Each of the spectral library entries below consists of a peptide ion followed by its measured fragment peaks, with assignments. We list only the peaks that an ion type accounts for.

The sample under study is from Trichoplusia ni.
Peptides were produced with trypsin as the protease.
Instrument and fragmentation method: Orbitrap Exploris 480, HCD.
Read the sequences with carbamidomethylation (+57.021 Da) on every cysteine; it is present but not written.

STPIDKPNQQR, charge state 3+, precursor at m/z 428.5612
(161.093, 825) [a2] | (189.088, 298) [b2] | (326.172, 222) [internal-PID] | (365.870, 1000) [y9(3+)] | (385.719, 134) [y6(2+)]
(443.232, 567) [y7(2+)] | (499.775, 785) [y8(2+)] | (548.304, 598) [y9(2+)] | (770.430, 300) [y6] | (885.458, 699) [y7]
Confidence: high, 99%

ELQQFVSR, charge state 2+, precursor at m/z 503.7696
(120.082, 229) [Imm-F] | (158.094, 52) [y1-NH3] | (175.120, 252) [y1] | (187.110, 44) [internal-VS] | (215.140, 854) [a2]
(219.151, 39) [internal-FV-CO] | (225.125, 239) [b2-H2O] | (242.151, 130) [internal-LQ] | (243.136, 85) [b2] | (245.126, 122) [y2-NH3]
(247.146, 29) [internal-FV] | (257.127, 92) [internal-QQ] | (262.153, 662) [y2] | (276.136, 45) [internal-QF] | (309.674, 90) [y5-H2O(2+)]
(344.195, 35) [y3-NH3] | (353.184, 304) [b3-H2O] | (361.222, 510) [y3] | (370.212, 81) [internal-LQQ] | (371.196, 36) [b3]
(373.703, 428) [y6-H2O(2+)] | (462.241, 81) [internal-QFVS] | (481.244, 109) [b4-H2O] | (490.279, 29) [y4-H2O] | (508.291, 936) [y4]
(618.338, 109) [y5-H2O] | (619.321, 256) [y5-NH3] | (636.351, 1000) [y5] | (746.402, 80) [y6-H2O] | (747.383, 377) [y6-NH3]
(764.411, 781) [y6] | (877.496, 54) [y7]
Confidence: high, 99%